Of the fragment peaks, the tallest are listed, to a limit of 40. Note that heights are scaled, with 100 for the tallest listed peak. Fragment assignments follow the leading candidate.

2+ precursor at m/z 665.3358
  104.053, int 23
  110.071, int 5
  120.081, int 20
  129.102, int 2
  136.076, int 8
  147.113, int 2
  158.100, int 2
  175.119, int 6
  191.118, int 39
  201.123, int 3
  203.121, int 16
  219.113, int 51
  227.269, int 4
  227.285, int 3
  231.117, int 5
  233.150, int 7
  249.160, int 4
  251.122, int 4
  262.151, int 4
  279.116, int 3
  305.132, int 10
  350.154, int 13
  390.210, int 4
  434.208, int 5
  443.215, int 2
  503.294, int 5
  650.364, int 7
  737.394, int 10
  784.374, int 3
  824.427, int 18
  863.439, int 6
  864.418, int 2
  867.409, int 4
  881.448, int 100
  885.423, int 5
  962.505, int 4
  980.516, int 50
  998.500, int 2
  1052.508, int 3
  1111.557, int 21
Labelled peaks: 175.119 (y1); 262.151 (y2); 390.210 (y3); 503.294 (y4); 650.364 (y5); 737.394 (y6); 824.427 (y7); 881.448 (y8); 980.516 (y9); 1111.557 (y10); 219.113 (b2); 350.154 (b3); 863.439 (y8-H2O); 864.418 (y8-NH3); 962.505 (y9-H2O); 191.118 (a2); 203.121 (int. MV-CO); 231.117 (int. MV); 251.122 (int. FM-CO); 279.116 (int. FM); 104.053 (M immonium); 120.081 (F immonium)
Proposed peptides:
1. AFMVGSSFLQSR | firm
Elemental formula: C59H92N16O17S; Calculated monoisotopic mass: 1328.6547 Da; Backbone bonds with an ion: 10 of 11; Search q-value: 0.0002; Precursor neutral mass: 1328.657 Da

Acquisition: The digest was prepared with trypsin. Fragmentation method: HCD.